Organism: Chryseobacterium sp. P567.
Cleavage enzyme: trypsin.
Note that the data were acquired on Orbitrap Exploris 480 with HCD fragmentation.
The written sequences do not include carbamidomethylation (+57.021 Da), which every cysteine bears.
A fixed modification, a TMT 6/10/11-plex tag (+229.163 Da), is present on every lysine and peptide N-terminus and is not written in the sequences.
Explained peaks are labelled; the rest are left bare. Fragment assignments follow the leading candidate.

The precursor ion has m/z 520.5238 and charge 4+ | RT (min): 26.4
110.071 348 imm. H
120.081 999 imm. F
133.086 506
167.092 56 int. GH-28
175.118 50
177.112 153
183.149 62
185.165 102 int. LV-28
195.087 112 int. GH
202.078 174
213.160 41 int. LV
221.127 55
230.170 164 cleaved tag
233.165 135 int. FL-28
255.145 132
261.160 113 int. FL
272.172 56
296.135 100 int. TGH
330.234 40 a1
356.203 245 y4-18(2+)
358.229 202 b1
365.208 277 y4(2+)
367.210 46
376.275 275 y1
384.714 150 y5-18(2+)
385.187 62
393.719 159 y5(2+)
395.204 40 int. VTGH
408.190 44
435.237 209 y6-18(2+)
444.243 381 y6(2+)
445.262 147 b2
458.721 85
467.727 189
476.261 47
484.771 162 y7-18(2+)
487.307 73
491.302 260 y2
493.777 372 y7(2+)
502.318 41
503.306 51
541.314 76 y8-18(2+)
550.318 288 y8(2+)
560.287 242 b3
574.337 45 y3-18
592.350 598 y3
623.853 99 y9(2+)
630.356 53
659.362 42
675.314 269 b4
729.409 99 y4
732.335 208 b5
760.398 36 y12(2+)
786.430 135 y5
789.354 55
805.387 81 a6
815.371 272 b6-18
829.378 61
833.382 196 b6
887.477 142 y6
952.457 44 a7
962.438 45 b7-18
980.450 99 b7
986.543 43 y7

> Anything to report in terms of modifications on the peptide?
Yes. To report: deamidation on N3.

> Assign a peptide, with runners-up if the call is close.
QSN(deam)DGTFLVTGHTDK
Posterior probability: 99%

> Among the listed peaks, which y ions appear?
y1, y2, y3, y4, y5, y6, y7, y8, y9 and y12.

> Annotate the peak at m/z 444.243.
The identity of the m/z 444.243 peak is y6(2+): the last 6 residues (TGHTDK), charge 2+.